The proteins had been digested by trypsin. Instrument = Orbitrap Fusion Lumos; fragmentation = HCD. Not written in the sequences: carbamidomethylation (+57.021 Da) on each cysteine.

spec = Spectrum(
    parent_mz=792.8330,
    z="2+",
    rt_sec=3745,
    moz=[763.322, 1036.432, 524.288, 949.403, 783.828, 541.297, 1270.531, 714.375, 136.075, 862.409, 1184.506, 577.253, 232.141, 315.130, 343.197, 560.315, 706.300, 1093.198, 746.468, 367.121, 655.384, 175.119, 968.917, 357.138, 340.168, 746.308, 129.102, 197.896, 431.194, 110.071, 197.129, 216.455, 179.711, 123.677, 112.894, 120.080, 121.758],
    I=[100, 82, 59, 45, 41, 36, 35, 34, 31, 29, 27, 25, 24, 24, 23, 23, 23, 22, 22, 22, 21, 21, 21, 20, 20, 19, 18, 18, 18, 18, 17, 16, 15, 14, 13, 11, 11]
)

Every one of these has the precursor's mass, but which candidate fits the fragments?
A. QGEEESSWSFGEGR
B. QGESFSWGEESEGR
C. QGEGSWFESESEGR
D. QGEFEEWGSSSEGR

Candidate B, QGESFSWGEESEGR. Totals of matched b and y ions: 4 for A, 9 for B, 5 for C and 4 for D.

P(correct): 99%
Annotated peaks: imm F at 120.08, y1 at 175.12, y2 at 232.14, b3 at 315.13, y5 at 577.25, y6 at 706.30, y7 at 763.32, p-H2O++ at 783.83, y8 at 949.40, y9 at 1036.43, y11 at 1270.53